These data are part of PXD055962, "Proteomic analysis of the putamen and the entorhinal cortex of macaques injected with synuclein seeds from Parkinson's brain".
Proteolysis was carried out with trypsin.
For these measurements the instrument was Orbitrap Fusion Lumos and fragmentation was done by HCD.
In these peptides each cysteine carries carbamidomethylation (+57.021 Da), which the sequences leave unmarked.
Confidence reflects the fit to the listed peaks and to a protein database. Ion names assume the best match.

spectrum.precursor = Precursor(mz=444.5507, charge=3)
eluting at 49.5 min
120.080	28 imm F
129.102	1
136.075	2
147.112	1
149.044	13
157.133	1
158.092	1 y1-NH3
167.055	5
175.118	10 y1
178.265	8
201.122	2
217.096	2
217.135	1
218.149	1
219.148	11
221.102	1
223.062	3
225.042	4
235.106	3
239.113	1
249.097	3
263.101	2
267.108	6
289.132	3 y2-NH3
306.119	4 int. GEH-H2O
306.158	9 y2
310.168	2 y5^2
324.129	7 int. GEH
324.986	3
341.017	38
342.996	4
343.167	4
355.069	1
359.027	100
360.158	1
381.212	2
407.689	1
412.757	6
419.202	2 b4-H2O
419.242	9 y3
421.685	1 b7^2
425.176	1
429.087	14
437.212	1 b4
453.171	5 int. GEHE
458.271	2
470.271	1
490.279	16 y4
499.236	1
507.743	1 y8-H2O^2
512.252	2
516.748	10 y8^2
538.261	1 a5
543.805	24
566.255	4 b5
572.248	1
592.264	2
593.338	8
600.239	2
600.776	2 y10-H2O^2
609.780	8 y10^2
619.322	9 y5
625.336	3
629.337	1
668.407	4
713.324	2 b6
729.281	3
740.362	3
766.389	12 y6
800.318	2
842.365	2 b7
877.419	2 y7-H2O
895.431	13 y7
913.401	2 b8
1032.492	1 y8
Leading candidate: LGEHEFEALMR
Probability: 99%
Modifications: none
Molecular formula: C58H90N16O18S
Calculated mass: 1330.6340 Da
Error: -2.8 ppm
Bonds covered: 9 of 10
Protein match: Adducin 2 (ADD2, A0A096N0H9)
Residues: 360-370
Neutral mass: 1330.630 Da
Order taken from the database: G2-E3